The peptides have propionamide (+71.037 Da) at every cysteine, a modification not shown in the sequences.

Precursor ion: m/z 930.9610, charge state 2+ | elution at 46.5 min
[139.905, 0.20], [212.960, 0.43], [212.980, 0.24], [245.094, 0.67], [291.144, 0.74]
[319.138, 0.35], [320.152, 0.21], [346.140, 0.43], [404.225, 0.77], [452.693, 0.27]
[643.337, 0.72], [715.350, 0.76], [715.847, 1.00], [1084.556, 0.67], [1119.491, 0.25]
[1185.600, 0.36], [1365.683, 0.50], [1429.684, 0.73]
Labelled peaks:
643.337,y6
1084.556,y11
1185.600,y12
1429.684,y14
715.350,y14 2+
319.138,b4
1365.683,y14-CH4SO
291.144,a4
346.140,PM(+15.99)T internal
715.847,y14 2+ 13C
First choice: GGGFLPM(+15.99)TPTATAPEGNVK (0.90)
Monoisotopic mass: 1859.9087 Da; Explained intensity: 67%; Bond coverage: 5 of 18; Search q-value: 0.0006; Residues whose order the peaks leave open: G1-F4, P6-M7, P9-A13, P14-K19

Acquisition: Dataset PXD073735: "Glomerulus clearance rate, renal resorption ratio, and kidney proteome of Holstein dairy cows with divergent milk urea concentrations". The sample was obtained from Bos taurus. Recorded for this sample: strain: German Holstein; material: kidney cortex and medulla; medium: total mixed ration, 15% crude protein. Protease used: trypsin. Instrument used: Q Exactive HF.